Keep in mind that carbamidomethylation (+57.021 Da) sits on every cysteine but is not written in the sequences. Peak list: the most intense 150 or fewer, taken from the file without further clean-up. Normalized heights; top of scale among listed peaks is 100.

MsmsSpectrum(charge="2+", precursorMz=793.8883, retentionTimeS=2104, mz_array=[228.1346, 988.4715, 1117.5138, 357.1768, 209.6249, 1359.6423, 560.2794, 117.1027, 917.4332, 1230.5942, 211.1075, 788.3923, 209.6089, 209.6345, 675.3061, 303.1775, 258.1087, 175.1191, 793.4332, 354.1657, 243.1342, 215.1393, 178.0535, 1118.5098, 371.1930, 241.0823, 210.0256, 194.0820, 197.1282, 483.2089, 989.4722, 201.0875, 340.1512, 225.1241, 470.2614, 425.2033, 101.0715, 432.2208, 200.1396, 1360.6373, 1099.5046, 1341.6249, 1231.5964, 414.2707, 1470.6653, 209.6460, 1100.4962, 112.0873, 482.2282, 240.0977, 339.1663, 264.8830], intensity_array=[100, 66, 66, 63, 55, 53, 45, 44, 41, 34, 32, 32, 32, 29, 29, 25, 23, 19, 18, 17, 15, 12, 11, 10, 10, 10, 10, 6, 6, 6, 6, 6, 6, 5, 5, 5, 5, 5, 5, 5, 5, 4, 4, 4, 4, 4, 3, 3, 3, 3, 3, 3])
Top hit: VQELEAELDQEQR
Chance of being right: 99%
Mods: none | Elemental formula: C65H107N19O27 | Calculated monoisotopic mass: 1585.7584 Da | Precursor neutral mass: 1585.762 Da
Peak labels: 175.1191 (y1), 303.1775 (y2), 432.2208 (y3), 560.2794 (y4), 675.3061 (y5), 788.3923 (y6), 917.4332 (y7), 988.4715 (y8), 1117.5138 (y9), 1230.5942 (y10), 1359.6423 (y11), 228.1346 (b2), 357.1768 (b3), 470.2614 (b4), 1099.5046 (y9-H2O), 1341.6249 (y11-H2O), 1470.6653 (y12-NH3), 211.1075 (b2-NH3), 339.1663 (b3-H2O), 340.1512 (b3-NH3), 200.1396 (a2), 201.0875 (int. EA), 215.1393 (int. EL-CO), 225.1241 (int. EL-H2O), 240.0977 (int. QE-H2O), 243.1342 (int. EL), 258.1087 (int. QE), 371.1930 (int. QEL), 101.0715 (imm. Q), 112.0873 (imm. R-NH3), 989.4722 (y8 13C), 1118.5098 (y9 13C), 1231.5964 (y10 13C), 1360.6373 (y11 13C)

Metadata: Source species: Macrostomum lignano. The sample: strain: DV1; material: tail tissue; extract: deglycosylated. For digestion, trypsin was used. Acquisition details: instrument Q Exactive, fragmentation HCD.